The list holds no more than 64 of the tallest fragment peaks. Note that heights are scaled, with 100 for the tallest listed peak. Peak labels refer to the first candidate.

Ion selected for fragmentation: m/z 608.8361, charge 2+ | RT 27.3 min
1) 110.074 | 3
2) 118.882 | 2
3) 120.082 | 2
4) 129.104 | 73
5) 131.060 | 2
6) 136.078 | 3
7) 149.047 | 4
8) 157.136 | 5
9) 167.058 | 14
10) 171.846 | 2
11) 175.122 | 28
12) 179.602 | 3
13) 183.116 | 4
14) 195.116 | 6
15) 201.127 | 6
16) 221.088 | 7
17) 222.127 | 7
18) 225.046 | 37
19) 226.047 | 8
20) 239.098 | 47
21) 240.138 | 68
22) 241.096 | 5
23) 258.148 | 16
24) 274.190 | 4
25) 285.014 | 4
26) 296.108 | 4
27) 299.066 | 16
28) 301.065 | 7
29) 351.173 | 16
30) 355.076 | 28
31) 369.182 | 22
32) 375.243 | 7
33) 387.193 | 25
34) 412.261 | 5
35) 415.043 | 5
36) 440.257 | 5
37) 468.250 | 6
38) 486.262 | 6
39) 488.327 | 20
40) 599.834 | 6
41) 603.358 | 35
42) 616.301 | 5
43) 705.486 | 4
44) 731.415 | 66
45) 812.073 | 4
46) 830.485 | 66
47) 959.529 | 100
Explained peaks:
- 175.122: y1+
- 274.190: y2+
- 375.243: y3+
- 488.327: y4+
- 603.358: y5+
- 731.415: y6+
- 830.485: y7+
- 959.529: y8+
- 258.148: b2+
- 387.193: b3+
- 486.262: b4+
- 240.138: b2-H2O+
- 369.182: b3-H2O+
- 468.250: b4-H2O+
- 599.834: parent-H2O++
- 183.116: int. TV-H2O
- 201.127: int. TV
Proposed peptides:
1. EKEVQDLTVR (confident, 99%)
Calculated mass: 1215.6459 Da
Matched intensity: 59%
Cleavages seen: 8 of 9
Taxon: Homo sapiens

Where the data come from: Biological source: Homo sapiens. The peptide ions were fragmented by HCD.